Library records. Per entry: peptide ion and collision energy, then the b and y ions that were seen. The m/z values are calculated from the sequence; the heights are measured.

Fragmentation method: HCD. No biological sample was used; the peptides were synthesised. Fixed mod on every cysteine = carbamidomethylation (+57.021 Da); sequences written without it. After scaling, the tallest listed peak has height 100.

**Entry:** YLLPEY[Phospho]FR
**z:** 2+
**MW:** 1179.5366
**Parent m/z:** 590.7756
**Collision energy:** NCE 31
MZ	rel_int	assignment
175.1190	3.00	y1
277.1547	50.00	b2
390.2387	2.00	b3
396.1598	41.99	y5++
452.7019	8.00	y6++
565.2170	5.00	y3
694.2596	6.00	y4
791.3124	100.00	y5
904.3964	23.00	y6
1017.4805	2.00	y7
END

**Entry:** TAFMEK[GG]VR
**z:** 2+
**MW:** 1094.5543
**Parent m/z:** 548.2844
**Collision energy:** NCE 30
MZ	rel_int	assignment
173.0921	56.01	b2
175.1190	14.00	y1
274.1874	12.00	y2
320.1605	30.00	b3
323.1876	1.00	y4++
388.7078	10.00	y5++
451.2010	2.00	b4
462.2420	43.99	y6++
497.7606	5.00	y7++
516.3253	29.00	y3
580.2435	1.00	b5
645.3679	93.99	y4
776.4083	100.00	y5
923.4767	89.01	y6
994.5139	6.00	y7
END

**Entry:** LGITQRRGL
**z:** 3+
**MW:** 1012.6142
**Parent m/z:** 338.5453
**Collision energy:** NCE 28
MZ	rel_int	assignment
171.1128	3.00	b2
365.7196	8.00	y6++
422.2616	10.00	y7++
441.7670	1.00	b8++
450.7723	100.00	y8++
END

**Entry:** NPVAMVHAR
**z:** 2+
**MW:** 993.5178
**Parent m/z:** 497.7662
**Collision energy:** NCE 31
MZ	rel_int	assignment
175.1190	7.00	y1
212.1030	12.00	b2
246.1561	5.00	y2
311.1714	20.00	b3
342.6841	7.00	y6++
382.2085	6.00	b4
383.2150	12.00	y3
392.2184	4.00	y7++
440.7447	33.01	y8++
482.2834	21.00	y4
513.2490	1.00	b5
613.3239	33.01	y5
684.3610	100.00	y6
783.4294	28.00	y7
END

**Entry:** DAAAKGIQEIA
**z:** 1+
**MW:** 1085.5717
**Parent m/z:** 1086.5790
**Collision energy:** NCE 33
MZ	rel_int	assignment
187.0713	27.00	b2
258.1085	100.00	b3
329.1456	70.02	b4
457.2405	18.99	b5
514.2620	62.99	b6
627.3461	52.98	b7
755.4046	11.00	b8
758.4407	23.00	y7
829.4778	10.00	y8
884.4472	21.00	b9
997.5313	12.00	b10
END

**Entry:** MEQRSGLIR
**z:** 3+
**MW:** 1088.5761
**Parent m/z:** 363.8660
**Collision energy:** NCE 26
MZ	rel_int	assignment
175.1190	10.00	y1
261.0904	2.00	b2
288.2030	3.00	y2
351.2245	3.00	y6++
401.2871	1.00	y3
415.2538	54.98	y7++
458.3085	3.00	y4
479.7751	100.00	y8++
545.3406	6.00	y5
END

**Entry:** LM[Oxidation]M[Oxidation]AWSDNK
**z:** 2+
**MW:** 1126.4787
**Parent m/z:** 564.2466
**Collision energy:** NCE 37
MZ	rel_int	assignment
147.1128	34.01	y1
261.1267	50.98	b2
261.1557	100.00	y2
376.1827	26.00	y3
408.1621	22.00	b3
434.1869	3.00	y7++
463.2147	79.00	y4
479.1992	13.00	b4
507.7046	6.00	y8++
649.2940	54.98	y5
665.2786	2.00	b5
720.3311	50.98	y6
867.3665	28.00	y7
1014.4019	4.00	y8
END